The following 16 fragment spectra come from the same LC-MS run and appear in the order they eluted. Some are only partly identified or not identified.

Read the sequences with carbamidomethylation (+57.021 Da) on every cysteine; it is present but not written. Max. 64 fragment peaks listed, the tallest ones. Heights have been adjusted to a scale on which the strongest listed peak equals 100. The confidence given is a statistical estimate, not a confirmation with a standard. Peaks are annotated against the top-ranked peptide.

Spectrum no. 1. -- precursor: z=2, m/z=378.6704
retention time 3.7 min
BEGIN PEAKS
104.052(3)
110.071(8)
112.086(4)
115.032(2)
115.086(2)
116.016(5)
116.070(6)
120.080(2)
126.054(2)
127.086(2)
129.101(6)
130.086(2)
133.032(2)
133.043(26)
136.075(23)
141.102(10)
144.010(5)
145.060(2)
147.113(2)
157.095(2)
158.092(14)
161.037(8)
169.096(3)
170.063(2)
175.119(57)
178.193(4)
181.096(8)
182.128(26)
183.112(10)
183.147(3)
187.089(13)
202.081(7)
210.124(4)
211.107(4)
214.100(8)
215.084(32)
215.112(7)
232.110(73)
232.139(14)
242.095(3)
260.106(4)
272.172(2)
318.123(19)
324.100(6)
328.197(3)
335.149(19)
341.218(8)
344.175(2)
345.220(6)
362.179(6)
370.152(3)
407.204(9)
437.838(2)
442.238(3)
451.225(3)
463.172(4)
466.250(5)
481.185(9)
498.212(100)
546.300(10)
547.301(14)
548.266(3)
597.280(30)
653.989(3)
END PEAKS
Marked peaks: none made
Sequence: no peptide assigned
Neutral mass: 755.326 Da

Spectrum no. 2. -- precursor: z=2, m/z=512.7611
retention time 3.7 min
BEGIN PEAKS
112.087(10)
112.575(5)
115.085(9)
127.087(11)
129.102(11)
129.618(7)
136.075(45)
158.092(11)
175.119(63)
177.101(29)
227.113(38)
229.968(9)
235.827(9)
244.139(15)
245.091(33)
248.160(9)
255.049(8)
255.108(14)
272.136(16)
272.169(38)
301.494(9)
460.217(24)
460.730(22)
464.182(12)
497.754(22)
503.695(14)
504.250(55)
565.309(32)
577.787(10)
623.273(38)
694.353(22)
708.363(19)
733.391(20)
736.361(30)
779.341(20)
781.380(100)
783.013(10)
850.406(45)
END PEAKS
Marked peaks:
| m/z | ion |
|---|---|
| 175.119 | y1+ |
| 565.309 | y4+ |
| 694.353 | y5+ |
| 781.380 | y6+ |
| 244.139 | b2+ |
| 460.217 | b4+ |
| 623.273 | b5+ |
| 736.361 | b6+ |
| 850.406 | b7+ |
| 158.092 | y1-NH3+ |
| 272.136 | y2-NH3+ |
| 460.730 | y7-NH3++ |
| 227.113 | b2-NH3+ |
| 708.363 | a6+ |
| 504.250 | p-NH3++ |
| 112.087 | immonium R-NH3 |
| 136.075 | immonium Y |
Sequence: SRSEYLNR - almost certain, 99%
Cleavages seen: 6 of 7
Neutral mass: 1023.508 Da

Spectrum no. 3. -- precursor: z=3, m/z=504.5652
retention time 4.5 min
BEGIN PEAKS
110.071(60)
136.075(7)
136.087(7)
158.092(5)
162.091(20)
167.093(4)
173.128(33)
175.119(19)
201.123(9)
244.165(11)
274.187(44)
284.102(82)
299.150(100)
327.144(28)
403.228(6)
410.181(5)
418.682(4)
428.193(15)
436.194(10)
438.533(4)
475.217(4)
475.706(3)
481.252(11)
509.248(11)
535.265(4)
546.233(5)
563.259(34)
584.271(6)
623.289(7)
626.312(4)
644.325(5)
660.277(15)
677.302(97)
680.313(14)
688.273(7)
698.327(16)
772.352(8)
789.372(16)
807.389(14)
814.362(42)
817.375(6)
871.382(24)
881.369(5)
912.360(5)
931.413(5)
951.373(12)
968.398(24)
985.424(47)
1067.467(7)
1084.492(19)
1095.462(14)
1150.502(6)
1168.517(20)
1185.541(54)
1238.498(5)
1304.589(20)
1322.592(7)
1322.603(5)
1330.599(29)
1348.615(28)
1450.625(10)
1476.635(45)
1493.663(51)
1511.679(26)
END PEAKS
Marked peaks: none made
Sequence: no peptide assigned
Neutral mass: 1510.674 Da

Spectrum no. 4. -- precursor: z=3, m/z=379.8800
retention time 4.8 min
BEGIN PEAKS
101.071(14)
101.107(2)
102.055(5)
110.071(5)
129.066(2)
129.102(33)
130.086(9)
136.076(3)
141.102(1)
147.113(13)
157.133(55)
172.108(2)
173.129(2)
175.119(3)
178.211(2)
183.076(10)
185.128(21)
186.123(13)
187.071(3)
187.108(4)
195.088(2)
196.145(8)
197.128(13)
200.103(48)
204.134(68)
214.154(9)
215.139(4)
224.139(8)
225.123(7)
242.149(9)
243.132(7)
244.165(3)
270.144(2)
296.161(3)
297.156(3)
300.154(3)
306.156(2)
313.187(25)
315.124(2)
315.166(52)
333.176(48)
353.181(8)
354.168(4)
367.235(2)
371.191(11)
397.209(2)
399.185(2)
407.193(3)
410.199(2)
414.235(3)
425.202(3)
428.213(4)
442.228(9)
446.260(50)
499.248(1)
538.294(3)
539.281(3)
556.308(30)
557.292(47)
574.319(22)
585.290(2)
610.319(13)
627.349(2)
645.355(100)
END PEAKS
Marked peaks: none made
Sequence: no reliable match
Neutral mass: 1136.618 Da
Part of the spectrum fits: IAQLEGK/2 at m/z 379.72, with y1+ 147.113, b2+ 185.128, y2+ 204.134, b3+ 313.187, y3+ 333.176, y4+ 446.260, y5+ 574.319, y6+ 645.355

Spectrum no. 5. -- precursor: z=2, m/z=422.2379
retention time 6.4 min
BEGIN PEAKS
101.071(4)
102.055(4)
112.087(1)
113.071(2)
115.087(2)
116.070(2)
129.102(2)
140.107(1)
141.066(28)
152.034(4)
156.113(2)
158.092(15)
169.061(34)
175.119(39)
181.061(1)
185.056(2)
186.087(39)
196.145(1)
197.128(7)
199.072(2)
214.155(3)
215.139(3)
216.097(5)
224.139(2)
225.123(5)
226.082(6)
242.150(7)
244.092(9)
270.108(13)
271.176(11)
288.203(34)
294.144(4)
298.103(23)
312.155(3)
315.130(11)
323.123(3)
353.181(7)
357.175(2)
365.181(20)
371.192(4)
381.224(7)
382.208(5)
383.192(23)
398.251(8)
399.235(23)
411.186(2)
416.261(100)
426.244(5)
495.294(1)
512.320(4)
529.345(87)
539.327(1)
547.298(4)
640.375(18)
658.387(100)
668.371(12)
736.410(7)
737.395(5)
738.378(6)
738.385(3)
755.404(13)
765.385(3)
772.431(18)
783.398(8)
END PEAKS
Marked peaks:
| m/z | ion |
|---|---|
| 175.119 | y1+ |
| 288.203 | y2+ |
| 416.261 | y3+ |
| 529.345 | y4+ |
| 658.387 | y5+ |
| 772.431 | y6+ |
| 186.087 | b2+ |
| 315.130 | b3+ |
| 271.176 | y2-NH3+ |
| 398.251 | y3-H2O+ |
| 399.235 | y3-NH3+ |
| 512.320 | y4-NH3+ |
| 640.375 | y5-H2O+ |
| 755.404 | y6-NH3+ |
| 169.061 | b2-NH3+ |
| 298.103 | b3-NH3+ |
| 411.186 | b4-NH3+ |
| 158.092 | a2+ |
| 214.155 | internal-LQ-CO |
| 216.097 | internal-NE-CO |
| 226.082 | internal-NE-H2O |
| 242.150 | internal-LQ |
| 244.092 | internal-NE |
| 353.181 | internal-ELQ-H2O |
| 357.175 | internal-NEL |
| 371.192 | internal-ELQ |
| 101.071 | immonium Q |
| 102.055 | immonium E |
| 112.087 | immonium R-NH3 |
Sequence: ANELQLR - highly likely, 95%
Cleavages seen: 6 of 6
Neutral mass: 842.461 Da

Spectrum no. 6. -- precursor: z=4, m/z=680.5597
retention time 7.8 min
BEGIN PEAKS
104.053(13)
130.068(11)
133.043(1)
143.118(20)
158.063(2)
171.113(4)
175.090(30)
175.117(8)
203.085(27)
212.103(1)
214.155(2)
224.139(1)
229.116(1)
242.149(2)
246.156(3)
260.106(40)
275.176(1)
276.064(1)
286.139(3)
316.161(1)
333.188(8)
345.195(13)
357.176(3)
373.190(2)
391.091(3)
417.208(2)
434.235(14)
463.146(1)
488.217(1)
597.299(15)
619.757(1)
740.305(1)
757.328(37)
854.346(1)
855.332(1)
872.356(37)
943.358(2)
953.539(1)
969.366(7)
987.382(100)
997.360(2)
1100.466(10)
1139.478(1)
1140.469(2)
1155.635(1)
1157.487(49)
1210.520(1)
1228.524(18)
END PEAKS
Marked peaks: none made
Sequence: unknown
Neutral mass: 2718.210 Da

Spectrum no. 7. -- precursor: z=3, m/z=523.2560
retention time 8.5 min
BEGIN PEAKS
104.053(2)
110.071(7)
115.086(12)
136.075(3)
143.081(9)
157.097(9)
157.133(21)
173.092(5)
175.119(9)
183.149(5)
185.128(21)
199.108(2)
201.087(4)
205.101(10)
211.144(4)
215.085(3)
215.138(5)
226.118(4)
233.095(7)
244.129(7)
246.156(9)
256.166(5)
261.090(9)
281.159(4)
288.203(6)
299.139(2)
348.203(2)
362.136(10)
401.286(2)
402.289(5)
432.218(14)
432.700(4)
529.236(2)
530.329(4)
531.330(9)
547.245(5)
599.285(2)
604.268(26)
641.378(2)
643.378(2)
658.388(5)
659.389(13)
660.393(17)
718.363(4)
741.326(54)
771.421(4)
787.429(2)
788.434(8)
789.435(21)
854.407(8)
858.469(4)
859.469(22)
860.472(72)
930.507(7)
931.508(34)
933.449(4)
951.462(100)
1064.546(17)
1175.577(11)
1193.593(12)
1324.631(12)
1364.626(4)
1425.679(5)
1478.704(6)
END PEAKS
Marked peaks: none made
Sequence: unidentified
Neutral mass: 1566.746 Da

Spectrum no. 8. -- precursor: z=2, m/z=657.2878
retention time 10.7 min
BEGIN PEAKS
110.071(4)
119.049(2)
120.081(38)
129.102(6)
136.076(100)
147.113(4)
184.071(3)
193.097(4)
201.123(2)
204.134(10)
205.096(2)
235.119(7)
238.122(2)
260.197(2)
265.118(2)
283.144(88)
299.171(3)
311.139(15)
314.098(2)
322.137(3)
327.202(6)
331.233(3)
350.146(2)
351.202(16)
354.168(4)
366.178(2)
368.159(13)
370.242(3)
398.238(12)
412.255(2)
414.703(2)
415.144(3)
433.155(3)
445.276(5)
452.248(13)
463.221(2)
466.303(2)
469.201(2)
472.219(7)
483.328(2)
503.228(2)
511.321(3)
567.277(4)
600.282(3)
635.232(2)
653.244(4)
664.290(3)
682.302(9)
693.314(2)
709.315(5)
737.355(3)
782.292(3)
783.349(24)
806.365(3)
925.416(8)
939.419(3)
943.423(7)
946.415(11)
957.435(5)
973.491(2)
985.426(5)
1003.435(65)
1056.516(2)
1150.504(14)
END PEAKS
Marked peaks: none made
Sequence: unassigned
Neutral mass: 1312.561 Da

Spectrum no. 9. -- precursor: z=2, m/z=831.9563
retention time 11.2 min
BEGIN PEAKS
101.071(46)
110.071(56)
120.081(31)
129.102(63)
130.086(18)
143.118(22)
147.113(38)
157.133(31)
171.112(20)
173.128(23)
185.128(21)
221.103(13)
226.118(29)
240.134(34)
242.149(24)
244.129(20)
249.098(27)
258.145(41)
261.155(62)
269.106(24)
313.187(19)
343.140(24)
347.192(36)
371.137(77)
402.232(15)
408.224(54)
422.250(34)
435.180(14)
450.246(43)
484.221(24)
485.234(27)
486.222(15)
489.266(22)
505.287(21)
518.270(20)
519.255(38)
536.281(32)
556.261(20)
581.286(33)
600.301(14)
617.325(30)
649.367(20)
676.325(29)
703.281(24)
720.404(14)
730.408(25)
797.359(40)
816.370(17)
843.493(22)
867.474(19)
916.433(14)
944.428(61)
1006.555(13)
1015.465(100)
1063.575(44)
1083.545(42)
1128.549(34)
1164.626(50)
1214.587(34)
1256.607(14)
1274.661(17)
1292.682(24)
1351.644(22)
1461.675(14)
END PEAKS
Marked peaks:
| m/z | ion |
|---|---|
| 147.113 | y1+ |
| 402.232 | y4+ |
| 489.266 | y5+ |
| 617.325 | y6+ |
| 730.408 | y7+ |
| 843.493 | y8+ |
| 422.250 | y8++ |
| 1006.555 | y9+ |
| 1063.575 | y10+ |
| 1164.626 | y11+ |
| 1292.682 | y12+ |
| 171.112 | b2+ |
| 258.145 | b3+ |
| 129.102 | y1-H2O+ |
| 130.086 | y1-NH3+ |
| 600.301 | y6-NH3+ |
| 1274.661 | y12-H2O+ |
| 240.134 | b3-H2O+ |
| 143.118 | a2+ |
| 101.071 | immonium Q |
Sequence: AVSIQTGYLIQSTGPK - almost certain, 99%
Cleavages seen: 12 of 15
Neutral mass: 1661.898 Da

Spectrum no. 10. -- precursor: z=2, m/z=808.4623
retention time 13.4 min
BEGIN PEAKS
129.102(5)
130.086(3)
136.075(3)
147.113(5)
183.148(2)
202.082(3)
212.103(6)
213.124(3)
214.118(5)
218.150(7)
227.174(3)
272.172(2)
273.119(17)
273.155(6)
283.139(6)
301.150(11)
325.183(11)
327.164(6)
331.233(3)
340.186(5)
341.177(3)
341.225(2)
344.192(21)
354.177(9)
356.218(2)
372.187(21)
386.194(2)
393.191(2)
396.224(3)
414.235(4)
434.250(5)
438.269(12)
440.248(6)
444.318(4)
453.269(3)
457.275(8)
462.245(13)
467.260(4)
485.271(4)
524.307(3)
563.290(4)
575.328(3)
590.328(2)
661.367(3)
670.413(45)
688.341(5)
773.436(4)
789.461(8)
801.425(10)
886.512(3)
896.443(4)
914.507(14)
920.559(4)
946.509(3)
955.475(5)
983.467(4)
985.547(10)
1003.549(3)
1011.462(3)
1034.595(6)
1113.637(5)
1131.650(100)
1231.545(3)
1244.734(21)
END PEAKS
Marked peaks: none made
Sequence: no peptide assigned
Neutral mass: 1614.910 Da

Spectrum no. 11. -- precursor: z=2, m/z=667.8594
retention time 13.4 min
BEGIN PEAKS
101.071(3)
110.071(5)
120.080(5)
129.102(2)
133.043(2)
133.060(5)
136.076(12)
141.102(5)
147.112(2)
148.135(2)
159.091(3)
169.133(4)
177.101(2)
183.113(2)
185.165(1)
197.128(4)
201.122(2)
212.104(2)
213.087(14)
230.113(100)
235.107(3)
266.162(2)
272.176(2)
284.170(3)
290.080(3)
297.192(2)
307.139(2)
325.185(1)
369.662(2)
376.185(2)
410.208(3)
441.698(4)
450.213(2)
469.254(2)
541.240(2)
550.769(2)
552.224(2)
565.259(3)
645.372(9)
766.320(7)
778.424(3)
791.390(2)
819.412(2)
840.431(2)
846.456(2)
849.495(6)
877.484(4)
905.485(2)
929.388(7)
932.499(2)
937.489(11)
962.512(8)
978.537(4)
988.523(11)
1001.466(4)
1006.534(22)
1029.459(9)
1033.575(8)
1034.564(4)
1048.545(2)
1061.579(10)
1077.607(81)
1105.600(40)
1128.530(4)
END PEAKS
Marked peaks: none made
Sequence: no reliable match
Neutral mass: 1333.704 Da

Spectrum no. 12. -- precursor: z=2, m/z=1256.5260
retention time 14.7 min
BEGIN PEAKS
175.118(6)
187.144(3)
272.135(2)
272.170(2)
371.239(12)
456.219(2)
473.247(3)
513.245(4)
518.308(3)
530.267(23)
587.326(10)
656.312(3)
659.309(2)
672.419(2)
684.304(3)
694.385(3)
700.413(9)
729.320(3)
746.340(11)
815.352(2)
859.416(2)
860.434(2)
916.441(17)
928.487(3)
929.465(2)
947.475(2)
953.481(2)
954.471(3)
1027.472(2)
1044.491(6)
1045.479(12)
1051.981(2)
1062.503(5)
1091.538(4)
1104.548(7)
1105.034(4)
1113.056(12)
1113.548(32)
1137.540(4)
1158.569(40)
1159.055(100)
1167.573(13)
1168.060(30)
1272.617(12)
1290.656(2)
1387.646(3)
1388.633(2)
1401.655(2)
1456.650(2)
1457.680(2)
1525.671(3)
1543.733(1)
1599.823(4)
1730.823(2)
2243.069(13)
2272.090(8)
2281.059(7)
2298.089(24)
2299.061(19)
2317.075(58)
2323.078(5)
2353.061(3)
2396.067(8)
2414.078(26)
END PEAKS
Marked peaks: none made
Sequence: unidentified
Neutral mass: 2511.037 Da

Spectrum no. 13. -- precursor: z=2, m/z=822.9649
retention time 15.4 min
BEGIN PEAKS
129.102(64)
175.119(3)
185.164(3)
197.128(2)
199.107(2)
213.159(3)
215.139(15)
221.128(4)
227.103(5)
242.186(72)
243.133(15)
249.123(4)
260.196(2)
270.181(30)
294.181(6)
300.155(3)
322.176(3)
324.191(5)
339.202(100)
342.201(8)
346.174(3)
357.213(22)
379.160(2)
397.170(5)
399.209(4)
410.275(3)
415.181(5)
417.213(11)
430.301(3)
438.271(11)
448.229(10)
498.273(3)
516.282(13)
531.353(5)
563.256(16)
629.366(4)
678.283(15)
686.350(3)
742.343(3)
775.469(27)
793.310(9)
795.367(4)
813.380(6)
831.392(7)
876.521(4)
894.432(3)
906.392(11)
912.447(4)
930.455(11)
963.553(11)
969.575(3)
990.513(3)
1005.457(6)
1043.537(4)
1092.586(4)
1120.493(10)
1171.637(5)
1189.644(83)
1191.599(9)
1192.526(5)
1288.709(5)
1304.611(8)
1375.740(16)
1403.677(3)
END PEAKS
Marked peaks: none made
Sequence: unknown
Neutral mass: 1643.915 Da

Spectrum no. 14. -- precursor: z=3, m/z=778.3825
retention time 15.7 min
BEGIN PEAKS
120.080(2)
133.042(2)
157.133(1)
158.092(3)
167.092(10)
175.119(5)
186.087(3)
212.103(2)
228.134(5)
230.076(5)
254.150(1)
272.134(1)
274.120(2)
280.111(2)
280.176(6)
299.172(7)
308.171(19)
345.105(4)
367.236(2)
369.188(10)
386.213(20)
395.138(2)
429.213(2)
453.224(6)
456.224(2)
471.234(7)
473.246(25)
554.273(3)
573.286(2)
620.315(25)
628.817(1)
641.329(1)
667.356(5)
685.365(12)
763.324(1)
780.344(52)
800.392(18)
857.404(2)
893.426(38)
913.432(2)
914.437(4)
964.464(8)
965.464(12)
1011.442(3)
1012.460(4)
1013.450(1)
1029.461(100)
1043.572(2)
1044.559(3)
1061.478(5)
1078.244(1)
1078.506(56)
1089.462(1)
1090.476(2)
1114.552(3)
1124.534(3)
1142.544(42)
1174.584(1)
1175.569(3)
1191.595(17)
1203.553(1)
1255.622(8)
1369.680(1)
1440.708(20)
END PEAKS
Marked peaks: none made
Sequence: no peptide assigned
Neutral mass: 2332.126 Da

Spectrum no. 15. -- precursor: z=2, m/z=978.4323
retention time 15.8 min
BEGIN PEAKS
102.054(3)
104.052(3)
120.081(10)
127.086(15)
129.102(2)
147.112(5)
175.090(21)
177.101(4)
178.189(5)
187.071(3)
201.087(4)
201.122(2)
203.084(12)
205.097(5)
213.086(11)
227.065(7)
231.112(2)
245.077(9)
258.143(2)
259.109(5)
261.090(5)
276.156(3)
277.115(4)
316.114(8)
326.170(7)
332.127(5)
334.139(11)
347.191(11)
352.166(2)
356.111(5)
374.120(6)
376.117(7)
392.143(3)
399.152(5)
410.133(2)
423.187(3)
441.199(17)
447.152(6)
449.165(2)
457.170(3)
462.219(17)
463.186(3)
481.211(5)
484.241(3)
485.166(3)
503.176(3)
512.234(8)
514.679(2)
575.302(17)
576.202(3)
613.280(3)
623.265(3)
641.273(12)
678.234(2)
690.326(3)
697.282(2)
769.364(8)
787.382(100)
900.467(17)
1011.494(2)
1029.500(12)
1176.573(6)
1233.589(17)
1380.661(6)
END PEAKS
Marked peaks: none made
Sequence: unknown
Neutral mass: 1954.850 Da

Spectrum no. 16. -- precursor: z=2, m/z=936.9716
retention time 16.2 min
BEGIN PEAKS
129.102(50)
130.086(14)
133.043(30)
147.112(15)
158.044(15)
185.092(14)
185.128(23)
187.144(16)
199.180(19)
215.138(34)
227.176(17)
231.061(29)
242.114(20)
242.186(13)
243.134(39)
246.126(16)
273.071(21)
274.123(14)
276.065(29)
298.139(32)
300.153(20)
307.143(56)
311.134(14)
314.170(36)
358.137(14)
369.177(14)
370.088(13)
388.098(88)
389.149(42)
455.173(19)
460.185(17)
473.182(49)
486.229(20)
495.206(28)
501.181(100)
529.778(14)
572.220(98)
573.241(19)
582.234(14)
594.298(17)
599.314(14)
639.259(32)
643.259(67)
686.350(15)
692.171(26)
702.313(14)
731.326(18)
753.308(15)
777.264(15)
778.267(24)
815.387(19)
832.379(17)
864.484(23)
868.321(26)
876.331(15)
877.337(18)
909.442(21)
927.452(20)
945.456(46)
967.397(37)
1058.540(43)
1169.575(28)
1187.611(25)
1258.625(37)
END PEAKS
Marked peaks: none made
Sequence: none found
Neutral mass: 1871.929 Da

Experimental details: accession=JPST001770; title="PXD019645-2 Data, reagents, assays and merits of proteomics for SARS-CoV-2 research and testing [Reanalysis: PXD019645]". The digest was prepared with trypsin. Measurements were performed with Orbitrap Fusion Lumos as the instrument.